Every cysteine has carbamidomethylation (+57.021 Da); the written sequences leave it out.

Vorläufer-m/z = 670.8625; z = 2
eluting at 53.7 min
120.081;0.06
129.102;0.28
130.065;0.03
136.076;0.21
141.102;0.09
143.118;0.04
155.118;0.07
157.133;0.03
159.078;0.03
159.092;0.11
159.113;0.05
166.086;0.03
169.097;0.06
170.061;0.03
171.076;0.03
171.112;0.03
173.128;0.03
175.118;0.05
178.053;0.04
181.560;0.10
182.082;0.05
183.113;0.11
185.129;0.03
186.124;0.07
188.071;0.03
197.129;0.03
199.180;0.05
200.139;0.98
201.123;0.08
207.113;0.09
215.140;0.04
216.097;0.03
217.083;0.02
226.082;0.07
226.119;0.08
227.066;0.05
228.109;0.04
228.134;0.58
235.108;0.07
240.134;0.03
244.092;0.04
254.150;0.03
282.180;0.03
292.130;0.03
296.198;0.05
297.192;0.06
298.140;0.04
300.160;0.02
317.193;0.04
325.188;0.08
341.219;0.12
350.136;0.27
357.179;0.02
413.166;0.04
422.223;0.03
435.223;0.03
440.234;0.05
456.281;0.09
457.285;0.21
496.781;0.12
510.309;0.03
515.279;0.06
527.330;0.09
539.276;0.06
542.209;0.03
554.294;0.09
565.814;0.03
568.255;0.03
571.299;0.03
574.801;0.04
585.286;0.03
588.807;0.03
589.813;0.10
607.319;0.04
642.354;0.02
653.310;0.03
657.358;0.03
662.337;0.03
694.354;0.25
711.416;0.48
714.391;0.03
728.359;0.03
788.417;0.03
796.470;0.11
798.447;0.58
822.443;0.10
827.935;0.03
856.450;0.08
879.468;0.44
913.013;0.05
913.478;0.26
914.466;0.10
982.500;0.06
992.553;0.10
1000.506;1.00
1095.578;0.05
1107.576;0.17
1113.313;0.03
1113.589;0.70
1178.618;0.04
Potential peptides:
1) NIISDSPSPIAAR | 99%
Molecular formula: C57H97N17O20
Mass error: +0.6 ppm
Share of listed intensity explained: 49%
Bonds covered: 9 of 12
Measured neutral mass: 1339.710 Da
Stretches of unproven order: N1-I2, P7-S8, P9-I10
Matched peaks: 1000.506 [y10] | 200.139 [a2] | 1113.589 [y11] | 798.447 [y8] | 228.134 [b2] | 711.416 [y7] | 913.478 [y9] | 341.219 [b3] | 183.113 [internal-IS-H2O] | 527.330 [y5] | 201.123 [internal-IS] | 982.500 [y10-H2O] | 175.118 [y1] | 1095.578 [b11] | 317.193 [y3] | 157.133 [internal-IA-CO] | 173.128 [internal-IS-CO] | 185.129 [internal-IA] | 510.309 [y5-NH3] | 282.180 [internal-PIA]

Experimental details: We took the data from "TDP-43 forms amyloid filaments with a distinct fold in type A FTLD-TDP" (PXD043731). organism=Homo sapiens. Peptides were generated by digestion with chymotrypsin. These are HCD spectra acquired on Orbitrap Eclipse.